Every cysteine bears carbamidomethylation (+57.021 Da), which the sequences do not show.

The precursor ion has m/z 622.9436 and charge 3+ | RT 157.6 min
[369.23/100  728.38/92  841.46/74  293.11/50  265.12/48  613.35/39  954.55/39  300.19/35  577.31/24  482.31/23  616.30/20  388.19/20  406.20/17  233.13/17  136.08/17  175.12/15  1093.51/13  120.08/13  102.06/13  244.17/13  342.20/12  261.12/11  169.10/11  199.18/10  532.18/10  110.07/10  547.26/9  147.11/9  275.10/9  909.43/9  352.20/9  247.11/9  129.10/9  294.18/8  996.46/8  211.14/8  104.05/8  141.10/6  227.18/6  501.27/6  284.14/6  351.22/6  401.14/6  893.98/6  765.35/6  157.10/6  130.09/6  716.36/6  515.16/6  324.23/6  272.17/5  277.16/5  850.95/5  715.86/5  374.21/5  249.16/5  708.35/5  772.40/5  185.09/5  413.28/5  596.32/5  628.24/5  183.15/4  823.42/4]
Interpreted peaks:
147.11	y1
294.18	y2
577.31	y4
708.35	y5
909.43	y7
996.46	y8
1093.51	y9
547.26	y9++
401.14	b4
532.18	b5
129.10	y1-H2O
130.09	y1-NH3
277.16	y2-NH3
515.16	b5-NH3
628.24	b6-NH3
102.06	Imm-E
104.05	Imm-M
120.08	Imm-F
Rank 1: NGDNMLEPSSNMPWFK
Probability: 90%
Modified residues: none
Formula: C81H119N21O26S2
Monoisotopic mass: 1865.8077 Da
Matched intensity: 17%
Bond coverage: 9 of 15
Order not fixed by the main ion series: N1-N4, L6-E7, S10-N11, P13-W14

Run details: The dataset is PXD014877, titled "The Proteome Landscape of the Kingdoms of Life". Automated in-StageTip (PreOmics iST) lysis, reduction and alkylation at 95 °C, trypsin/LysC digestion; eukaryotic peptides fractionated into 8 high-pH reversed-phase fractions; nanoLC on uPAC micropillar columns, label-free DDA on Q Exactive HF-X. Recorded for this sample: organism: Gallus gallus; fraction: high-pH fraction 7. Proteins were subjected to digestion with trypsin. Note that fragmentation was by HCD.